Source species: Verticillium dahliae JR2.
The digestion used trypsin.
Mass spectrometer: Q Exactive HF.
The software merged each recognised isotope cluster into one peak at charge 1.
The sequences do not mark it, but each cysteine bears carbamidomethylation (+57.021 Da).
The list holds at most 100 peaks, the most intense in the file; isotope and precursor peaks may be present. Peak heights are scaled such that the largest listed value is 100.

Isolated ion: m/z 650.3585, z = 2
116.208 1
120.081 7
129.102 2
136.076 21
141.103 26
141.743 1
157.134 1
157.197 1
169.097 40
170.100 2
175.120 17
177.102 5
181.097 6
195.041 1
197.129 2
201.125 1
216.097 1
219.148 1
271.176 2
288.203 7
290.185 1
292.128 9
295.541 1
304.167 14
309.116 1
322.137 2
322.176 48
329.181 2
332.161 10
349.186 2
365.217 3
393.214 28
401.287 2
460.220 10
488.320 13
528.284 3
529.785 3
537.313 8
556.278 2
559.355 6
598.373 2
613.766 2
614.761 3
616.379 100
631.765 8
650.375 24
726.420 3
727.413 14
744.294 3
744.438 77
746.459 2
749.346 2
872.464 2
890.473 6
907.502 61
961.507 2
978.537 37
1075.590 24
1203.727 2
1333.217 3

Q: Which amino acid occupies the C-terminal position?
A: Arginine (R)

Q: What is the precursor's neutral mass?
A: Using (m/z − 1.00728) × 2, the mass is 1298.702 Da.

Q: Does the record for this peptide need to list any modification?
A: Yes, the peptide is modified: cyclisation to pyroglutamate on the N-terminus.

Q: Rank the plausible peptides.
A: (-17.03)-QLPAYQGASLIR (0.99)

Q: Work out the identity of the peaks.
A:
m/z 136.076: immonium Y
m/z 141.103: int PA-CO
m/z 169.097: int PA
m/z 170.100: int PA isotope
m/z 175.120: y1
m/z 197.129: a2
m/z 201.125: int SL
m/z 216.097: int GAS
m/z 271.176: y2-NH3
m/z 288.203: y2
m/z 292.128: int YQ
m/z 304.167: b3-H2O
m/z 322.176: b3
m/z 329.181: int GASL
m/z 332.161: int PAY
m/z 365.217: a4
m/z 393.214: b4
m/z 401.287: y3
m/z 460.220: int PAYQ
m/z 488.320: y4
m/z 528.284: a5
m/z 529.785: y10-NH3(2+)
m/z 556.278: b5
m/z 559.355: y5
m/z 598.373: y6-H2O
m/z 616.379: y6
m/z 726.420: y7-H2O
m/z 727.413: y7-NH3
m/z 744.438: y7
m/z 890.473: y8-NH3
m/z 907.502: y8
m/z 961.507: y9-NH3
m/z 978.537: y9
m/z 1075.590: y10

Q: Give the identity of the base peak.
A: The peak at m/z 616.379 is the ion y6, which here means the last 6 residues (GASLIR), charge 1+.

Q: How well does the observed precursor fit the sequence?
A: The deviation from the calculated m/z of 650.3564 is +3.2 ppm.